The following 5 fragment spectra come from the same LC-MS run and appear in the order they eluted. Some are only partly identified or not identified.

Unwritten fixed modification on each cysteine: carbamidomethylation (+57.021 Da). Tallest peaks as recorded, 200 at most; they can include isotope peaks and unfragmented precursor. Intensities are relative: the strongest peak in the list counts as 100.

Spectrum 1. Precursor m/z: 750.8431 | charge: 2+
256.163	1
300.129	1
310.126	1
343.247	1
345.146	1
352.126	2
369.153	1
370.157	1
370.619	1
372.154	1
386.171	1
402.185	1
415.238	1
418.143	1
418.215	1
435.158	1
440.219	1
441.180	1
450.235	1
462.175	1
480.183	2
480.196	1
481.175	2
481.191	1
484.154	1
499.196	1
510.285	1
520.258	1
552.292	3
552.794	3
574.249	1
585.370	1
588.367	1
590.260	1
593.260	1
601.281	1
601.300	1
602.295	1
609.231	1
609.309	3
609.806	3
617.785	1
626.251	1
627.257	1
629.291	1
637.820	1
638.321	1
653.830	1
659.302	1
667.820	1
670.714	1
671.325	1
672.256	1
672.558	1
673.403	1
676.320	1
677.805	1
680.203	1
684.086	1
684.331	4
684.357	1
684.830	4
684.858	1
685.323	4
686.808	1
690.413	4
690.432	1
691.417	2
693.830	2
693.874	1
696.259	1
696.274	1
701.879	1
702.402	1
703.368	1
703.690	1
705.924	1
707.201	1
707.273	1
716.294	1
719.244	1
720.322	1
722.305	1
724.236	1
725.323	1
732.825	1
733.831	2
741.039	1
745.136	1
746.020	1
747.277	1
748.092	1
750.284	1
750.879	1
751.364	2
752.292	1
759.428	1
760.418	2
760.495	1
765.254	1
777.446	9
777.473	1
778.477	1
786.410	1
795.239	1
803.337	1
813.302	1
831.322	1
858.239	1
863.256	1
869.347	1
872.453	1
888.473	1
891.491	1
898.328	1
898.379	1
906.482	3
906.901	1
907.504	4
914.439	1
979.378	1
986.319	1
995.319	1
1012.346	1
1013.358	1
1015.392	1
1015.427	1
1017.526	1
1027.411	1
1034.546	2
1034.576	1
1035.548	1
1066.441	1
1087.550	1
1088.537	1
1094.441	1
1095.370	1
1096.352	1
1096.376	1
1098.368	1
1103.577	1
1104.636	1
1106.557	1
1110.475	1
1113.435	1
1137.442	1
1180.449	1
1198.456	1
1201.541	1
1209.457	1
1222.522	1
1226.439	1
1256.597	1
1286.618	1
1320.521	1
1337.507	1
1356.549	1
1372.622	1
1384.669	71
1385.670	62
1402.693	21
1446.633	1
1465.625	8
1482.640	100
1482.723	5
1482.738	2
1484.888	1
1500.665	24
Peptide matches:
  QGNS[+79.9663]QESSNTIKK - 90%
Elemental formula: C56H98N19O27P
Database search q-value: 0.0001
Stretches of unproven order: G2-N3, S8-K13
Annotation:
- y6, 690.41
- y7, 777.45
- y8, 906.48
- y9, 1034.55
- y10, 1201.54
- y10++, 601.28
- y12++, 686.81
- b3, 300.13
- b6, 724.24
- y5-H2O, 585.37
- y7-H2O, 759.43
- y7-NH3, 760.42
- y8-H2O, 888.47
- y9-NH3, 1017.53
- y10-H3PO4, 1103.58
- y10-H3PO4++, 552.29
- y11-H3PO4++, 609.31
- y12-H3PO4++, 637.82
- y12-H2O++, 677.81
- b4-H3PO4, 369.15
- b6-H3PO4, 626.25
- b6-NH3, 707.20
- b10-H2O, 1095.37
- b10-NH3, 1096.35
- p, 1500.67
- y10-H3PO4++ isotope, 552.79
- y11-H3PO4++ isotope, 609.81
- y6 isotope, 691.42
- y9 isotope, 1035.55
- b10-H2O isotope, 1096.38

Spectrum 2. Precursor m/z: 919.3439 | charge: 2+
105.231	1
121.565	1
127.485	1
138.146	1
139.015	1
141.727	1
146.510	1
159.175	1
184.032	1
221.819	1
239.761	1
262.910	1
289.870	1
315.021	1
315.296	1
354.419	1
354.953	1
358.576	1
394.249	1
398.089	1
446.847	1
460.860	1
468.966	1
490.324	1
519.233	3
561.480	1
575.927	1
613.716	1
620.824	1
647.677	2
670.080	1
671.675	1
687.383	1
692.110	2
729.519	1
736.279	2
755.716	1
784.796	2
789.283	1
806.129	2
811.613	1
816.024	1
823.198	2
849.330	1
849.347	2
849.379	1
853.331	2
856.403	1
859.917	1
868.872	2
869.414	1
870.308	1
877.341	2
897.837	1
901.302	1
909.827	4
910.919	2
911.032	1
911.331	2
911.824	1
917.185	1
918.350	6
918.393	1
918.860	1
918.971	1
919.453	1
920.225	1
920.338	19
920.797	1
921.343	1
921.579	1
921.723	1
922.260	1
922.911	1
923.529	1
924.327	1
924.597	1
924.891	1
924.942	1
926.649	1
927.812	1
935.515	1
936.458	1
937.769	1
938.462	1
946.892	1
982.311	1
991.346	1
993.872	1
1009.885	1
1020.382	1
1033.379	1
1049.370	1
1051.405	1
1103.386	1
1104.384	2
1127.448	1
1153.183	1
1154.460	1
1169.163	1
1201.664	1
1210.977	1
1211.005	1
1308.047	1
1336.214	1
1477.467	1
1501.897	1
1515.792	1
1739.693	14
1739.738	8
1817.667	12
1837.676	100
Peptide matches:
  KSDASDMNSDTS[+79.9663]PSCR - 70%
  KSDASDMNSDT[+79.9663]SPSCR - 15%
Localization is not certain.
Annotation (first sequence):
- y4, 519.23
- y9, 1103.39
- b8, 849.35
- b10, 1051.41
- b10-H2O, 1033.38
- p, 1837.68

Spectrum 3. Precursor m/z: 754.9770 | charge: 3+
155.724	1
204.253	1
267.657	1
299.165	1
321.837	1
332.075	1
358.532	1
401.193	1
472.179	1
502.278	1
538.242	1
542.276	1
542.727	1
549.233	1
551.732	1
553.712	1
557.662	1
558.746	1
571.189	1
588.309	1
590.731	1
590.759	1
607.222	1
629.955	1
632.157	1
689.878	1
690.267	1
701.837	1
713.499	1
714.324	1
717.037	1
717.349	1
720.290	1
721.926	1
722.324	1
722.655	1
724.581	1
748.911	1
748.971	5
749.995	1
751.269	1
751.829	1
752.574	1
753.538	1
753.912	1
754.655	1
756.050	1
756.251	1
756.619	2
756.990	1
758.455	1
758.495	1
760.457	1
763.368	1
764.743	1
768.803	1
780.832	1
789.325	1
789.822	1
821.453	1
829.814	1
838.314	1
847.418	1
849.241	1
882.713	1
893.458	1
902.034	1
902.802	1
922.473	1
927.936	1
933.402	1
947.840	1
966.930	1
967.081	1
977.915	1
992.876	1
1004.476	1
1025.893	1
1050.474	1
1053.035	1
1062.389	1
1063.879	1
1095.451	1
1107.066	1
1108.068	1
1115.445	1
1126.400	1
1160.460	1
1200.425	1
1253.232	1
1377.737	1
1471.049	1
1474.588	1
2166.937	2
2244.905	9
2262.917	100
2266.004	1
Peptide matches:
  ESDKEDGRES[+79.9663]PSYDTPSQR - 30%
  ESDKEDGRESPSY[+79.9663]DTPSQR - 15%
  ESDKEDGRESPS[+79.9663]YDTPSQR - 5%
  ES[+79.9663]DKEDGRESPSYDTPSQR - 5%
Localization is not certain.
Annotation (first sequence):
- y5, 588.31
- y9, 1050.47
- y12++, 751.83
- b10++, 607.22
- b14++, 838.31
- b10-H3PO4, 1115.45
- b12-H2O++, 690.27
- b14-H3PO4++, 789.33
- p-H3PO4+++, 722.32
- p-H2O+++, 748.97
- p, 2262.92
- p-H3PO4+++ isotope, 722.66
- b14-H3PO4++ isotope, 789.82

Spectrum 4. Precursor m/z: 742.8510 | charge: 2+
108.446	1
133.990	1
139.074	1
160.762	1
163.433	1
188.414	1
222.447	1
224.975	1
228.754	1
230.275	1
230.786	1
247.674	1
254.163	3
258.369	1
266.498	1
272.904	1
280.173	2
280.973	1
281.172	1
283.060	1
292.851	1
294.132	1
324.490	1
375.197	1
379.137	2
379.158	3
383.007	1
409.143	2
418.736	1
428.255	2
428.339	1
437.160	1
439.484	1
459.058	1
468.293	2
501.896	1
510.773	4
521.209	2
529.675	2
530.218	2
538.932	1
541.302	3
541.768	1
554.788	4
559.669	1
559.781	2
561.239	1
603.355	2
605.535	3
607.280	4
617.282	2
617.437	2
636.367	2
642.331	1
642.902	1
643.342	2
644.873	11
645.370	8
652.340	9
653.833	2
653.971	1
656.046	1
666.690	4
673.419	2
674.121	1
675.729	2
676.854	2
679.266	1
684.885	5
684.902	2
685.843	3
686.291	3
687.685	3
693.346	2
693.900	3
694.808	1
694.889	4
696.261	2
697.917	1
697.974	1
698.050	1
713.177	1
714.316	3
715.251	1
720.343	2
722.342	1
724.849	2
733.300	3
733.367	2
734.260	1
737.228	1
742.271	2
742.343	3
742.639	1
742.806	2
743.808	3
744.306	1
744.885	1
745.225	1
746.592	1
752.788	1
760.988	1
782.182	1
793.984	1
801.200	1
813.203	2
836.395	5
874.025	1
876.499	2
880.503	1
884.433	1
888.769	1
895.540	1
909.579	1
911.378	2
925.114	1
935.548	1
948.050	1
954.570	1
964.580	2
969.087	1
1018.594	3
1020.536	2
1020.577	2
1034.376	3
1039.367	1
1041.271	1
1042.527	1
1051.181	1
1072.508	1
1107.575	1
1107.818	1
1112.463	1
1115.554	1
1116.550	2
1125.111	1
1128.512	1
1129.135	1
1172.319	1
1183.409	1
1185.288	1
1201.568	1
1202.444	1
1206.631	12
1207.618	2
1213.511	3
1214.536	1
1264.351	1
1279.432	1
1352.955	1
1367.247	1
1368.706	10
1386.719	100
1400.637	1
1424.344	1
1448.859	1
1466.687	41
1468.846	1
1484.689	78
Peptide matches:
  T[+79.9663]PVSGSLKS[+79.9663]PVPR - 90%
Elemental formula: C58H103N17O24P2
Stretches of unproven order: G5-S9, P10-V11, P12-R13
Annotation:
- y4, 468.29
- y9, 1020.54
- y9++, 510.77
- y10, 1107.58
- y11, 1206.63
- y12++, 652.34
- b11, 1213.51
- b11++, 607.28
- y2-H2O, 254.16
- y5-H2O, 617.28
- y12-H3PO4++, 603.36
- y12-H2O++, 643.34
- b11-H3PO4, 1115.55
- p, 1484.69

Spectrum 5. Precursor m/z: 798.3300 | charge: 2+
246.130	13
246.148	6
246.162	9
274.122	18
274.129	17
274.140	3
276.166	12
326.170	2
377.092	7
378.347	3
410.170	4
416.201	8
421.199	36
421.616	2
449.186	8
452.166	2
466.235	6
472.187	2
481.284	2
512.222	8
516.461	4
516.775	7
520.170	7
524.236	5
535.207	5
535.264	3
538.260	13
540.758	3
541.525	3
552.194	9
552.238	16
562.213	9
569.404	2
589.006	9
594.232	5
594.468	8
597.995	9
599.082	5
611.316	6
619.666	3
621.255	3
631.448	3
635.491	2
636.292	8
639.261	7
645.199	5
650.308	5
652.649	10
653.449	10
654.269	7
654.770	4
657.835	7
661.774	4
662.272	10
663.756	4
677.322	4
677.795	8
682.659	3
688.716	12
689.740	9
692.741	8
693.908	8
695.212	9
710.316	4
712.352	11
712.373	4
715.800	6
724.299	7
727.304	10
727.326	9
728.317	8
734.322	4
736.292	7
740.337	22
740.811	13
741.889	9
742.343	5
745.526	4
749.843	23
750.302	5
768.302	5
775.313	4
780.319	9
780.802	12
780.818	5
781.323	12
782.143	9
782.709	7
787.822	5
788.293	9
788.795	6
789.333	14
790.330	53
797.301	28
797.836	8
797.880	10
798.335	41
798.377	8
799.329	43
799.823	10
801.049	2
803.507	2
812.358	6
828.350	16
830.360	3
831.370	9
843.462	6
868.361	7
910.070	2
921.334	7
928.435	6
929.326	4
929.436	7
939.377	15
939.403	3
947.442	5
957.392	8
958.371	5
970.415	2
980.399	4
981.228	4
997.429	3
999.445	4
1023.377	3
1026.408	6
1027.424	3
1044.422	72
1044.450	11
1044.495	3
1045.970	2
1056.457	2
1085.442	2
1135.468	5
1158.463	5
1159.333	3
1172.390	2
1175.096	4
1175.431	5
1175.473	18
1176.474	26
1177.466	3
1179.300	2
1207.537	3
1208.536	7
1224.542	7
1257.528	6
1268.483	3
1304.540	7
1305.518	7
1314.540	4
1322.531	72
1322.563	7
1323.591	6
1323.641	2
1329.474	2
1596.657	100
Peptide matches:
  CIFMSETQSS[+79.9663]PTK - 70%
  CIFMSETQSSPT[+79.9663]K - 20%
  CIFMSETQS[+79.9663]SPTK - 10%
Localization is not certain.
Annotation (first sequence):
- y6, 727.30
- y7, 828.35
- y8, 957.39
- y9, 1044.42
- y10, 1175.47
- y11, 1322.53
- y11++, 661.77
- b2, 274.12
- b4, 552.24
- b5, 639.26
- b6, 768.30
- b8, 997.43
- y8-H2O, 939.38
- y9-H2O, 1026.41
- y11-H3PO4, 1224.54
- y11-H2O, 1304.54
- y11-NH3, 1305.52
- b5-H2O, 621.26
- b6-H2O, 750.30
- b8-NH3, 980.40
- a2, 246.13
- a4, 524.24
- p-H2O++, 789.33
- y10 isotope, 1176.47

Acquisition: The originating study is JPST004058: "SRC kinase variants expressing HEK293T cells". The origin of the sample is Homo sapiens. Recorded for this sample: strain: HEK293T; material: cell lysate; extract: TiO2 phosphopeptide enrichment. Cleaved with trypsin.